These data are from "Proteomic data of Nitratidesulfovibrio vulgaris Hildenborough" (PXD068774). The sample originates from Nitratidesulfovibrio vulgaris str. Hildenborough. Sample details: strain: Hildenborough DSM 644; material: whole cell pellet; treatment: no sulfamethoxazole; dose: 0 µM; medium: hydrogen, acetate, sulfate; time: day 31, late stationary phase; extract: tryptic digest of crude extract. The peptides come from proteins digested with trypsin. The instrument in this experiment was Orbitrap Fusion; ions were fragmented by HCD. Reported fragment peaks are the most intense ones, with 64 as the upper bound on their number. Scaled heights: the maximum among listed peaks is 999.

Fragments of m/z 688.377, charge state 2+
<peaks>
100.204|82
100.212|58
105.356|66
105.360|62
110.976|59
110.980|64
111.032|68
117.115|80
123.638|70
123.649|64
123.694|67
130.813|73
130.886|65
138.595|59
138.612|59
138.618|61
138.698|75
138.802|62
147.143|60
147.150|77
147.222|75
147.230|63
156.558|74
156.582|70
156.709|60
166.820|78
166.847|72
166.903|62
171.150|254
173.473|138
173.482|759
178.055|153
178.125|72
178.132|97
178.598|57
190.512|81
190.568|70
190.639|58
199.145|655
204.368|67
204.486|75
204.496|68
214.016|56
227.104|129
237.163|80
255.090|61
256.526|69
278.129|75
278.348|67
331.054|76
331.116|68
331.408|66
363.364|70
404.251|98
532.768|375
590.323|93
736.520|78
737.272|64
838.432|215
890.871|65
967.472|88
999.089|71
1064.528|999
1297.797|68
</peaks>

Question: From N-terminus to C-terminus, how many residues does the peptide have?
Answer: Residues: 13.

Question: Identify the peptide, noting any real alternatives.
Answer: {"VVIPEFTADVGTK": "high"}

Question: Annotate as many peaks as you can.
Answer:
404.251	y4
838.432	y8
967.472	y9
1064.528	y10
532.768	y10^2+
199.145	b2
171.150	a2

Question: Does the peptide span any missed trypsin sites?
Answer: No missed cleavages.